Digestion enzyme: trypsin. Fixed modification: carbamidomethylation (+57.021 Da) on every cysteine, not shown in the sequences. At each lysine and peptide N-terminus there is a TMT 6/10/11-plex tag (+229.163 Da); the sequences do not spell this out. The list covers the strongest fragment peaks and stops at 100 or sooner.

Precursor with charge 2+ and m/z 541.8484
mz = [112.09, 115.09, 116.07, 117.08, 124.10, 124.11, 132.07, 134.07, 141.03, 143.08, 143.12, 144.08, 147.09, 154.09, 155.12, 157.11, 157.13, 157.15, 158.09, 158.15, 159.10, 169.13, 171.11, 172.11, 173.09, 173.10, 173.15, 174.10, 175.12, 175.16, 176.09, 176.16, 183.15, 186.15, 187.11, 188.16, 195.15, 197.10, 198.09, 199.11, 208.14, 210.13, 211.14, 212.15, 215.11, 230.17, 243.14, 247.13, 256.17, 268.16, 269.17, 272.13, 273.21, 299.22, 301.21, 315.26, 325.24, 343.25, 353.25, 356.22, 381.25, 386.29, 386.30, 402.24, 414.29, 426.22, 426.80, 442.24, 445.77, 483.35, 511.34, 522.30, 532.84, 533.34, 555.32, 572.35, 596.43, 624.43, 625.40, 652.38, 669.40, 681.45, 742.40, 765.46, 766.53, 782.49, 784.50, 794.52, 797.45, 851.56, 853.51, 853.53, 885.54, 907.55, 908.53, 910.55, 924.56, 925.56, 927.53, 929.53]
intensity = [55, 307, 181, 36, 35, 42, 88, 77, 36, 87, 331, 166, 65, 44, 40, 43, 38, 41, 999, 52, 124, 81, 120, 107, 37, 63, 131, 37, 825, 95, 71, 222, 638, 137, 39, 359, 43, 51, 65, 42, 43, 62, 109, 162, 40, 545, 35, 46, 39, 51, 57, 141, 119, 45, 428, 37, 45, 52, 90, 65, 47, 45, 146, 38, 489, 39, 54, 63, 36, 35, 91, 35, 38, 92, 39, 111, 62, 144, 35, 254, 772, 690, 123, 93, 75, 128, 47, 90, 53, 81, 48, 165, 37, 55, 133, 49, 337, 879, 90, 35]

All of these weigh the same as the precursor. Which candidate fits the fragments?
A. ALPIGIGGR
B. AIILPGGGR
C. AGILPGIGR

ALPIGIGGR (A).

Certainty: secure
Marked peaks: Imm-R-NH3 112.09 | IG-CO internal 143.12 | y1-H2O 157.11 | y1-NH3 158.09 | y1-NH3 13C 159.10 | IG internal 171.11 | y1 175.12 | LP-CO internal 183.15 | LP internal 211.14 | y2-NH3 215.11 | cleaved tag 230.17 | PIG internal 268.16 | y3-NH3 272.13 | a1 273.21 | b1 301.21 | LPIG internal 381.25 | a2 386.30 | y4 402.24 | b2 414.29 | y5-NH3 442.24 | a3 483.35 | b3 511.34 | prec-H2O²⁺ 532.84 | y6-NH3 555.32 | y6 572.35 | b4 624.43 | y7-NH3 652.38 | y7 669.40 | b5 681.45 | y8-NH3 765.46 | a6 766.53 | y8 782.49 | b6 794.52 | b7 851.56